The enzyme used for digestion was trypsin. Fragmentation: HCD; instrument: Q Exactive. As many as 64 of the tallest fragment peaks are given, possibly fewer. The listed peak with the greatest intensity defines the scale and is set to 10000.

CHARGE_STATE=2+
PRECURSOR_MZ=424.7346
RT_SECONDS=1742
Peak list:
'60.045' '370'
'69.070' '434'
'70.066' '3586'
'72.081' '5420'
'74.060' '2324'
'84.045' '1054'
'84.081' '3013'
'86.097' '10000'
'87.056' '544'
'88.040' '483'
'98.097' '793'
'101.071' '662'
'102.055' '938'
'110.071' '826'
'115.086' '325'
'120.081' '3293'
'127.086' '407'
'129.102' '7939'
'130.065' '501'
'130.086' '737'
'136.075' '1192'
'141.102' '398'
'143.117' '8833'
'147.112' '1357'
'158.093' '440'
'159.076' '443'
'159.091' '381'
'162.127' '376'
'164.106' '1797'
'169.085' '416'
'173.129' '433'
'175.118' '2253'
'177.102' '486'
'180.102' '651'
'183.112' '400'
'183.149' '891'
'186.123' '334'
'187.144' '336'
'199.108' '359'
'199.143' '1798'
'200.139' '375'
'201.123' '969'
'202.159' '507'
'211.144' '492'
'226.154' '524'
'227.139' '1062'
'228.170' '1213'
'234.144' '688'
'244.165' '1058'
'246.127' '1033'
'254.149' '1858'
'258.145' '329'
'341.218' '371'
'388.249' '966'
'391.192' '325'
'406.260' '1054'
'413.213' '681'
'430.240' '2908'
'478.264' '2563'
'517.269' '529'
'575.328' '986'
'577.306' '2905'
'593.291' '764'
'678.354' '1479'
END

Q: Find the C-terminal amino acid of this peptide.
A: Arginine, i.e. R.

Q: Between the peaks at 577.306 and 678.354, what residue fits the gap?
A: Taking the difference yields 101.048, in agreement with threonine (T), residue mass 101.048.

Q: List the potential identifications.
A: [Carbamidomethyl]-LTFPTGR, fairly confident

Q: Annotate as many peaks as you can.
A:
* 86.097 = imm. L/I
* 143.117 = a1
* 70.066 = imm. P
* 120.081 = imm. F
* 430.240 = y4
* 577.306 = y5
* 74.060 = imm. T
* 175.118 = y1
* 254.149 = b2-H2O
* 678.354 = y6
* 244.165 = a2
* 413.213 = y4-NH3
* 159.076 = internal TG
* 158.093 = y1-NH3
* 199.108 = internal PT

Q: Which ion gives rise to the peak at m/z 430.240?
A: The ion observed at m/z 430.240 is y4. It represents the last 4 residues (PTGR), charge 1+.

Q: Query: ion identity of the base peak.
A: The ion observed at m/z 86.097 is imm. L/I. It represents the immonium ion of leucine or isoleucine.

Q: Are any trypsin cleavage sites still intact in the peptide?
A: It has none.

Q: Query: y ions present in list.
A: y1, y4, y5 and y6.